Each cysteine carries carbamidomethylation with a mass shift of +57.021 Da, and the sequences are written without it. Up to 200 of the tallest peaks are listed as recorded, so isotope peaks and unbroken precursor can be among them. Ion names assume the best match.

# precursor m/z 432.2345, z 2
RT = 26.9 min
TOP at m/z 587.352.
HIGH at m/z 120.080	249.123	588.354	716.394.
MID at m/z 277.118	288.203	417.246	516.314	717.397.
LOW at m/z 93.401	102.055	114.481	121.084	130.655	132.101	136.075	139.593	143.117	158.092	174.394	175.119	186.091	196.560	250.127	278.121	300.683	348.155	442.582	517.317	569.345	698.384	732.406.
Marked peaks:
- 175.119: y(1)+ +R
- 288.203: y(2)+ +L
- 417.246: y(3)+ +E
- 516.314: y(4)+ +V
- 587.352: y(5)+ +A
- 716.394: y(6)+ +E
- 277.118: b(2)+ +FE
- 348.155: b(3)+ +A
- 158.092: y(1)-NH3+
- 569.345: y(5)-H2O+
- 698.384: y(6)-H2O+
- 249.123: a(2)+
- 102.055: imm. E
- 120.080: imm. F
- 121.084: imm. F M+1
- 250.127: a(2)+ M+1
- 278.121: b(2)+ M+1
- 517.317: y(4)+ M+1
- 588.354: y(5)+ M+1
- 717.397: y(6)+ M+1
Peptide call: FEAVELR (prob. 0.99)
Modifications: none; Error: -0.5 ppm; Share of listed intensity explained: 91%; Bond coverage: 6 of 6; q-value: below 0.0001; From protein: Enolase (eno, A0A0D8FVC8); Residues: 50-56; Organism: Ferrimicrobium acidiphilum; Neutral mass: 862.454 Da; Residues the ladder does not order: none

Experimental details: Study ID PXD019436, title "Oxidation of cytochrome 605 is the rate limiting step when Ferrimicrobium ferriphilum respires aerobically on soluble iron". The sample was obtained from Ferrimicrobium acidiphilum DSM 19497. For digestion, trypsin was used. Instrument: Orbitrap Fusion (fragmentation by HCD).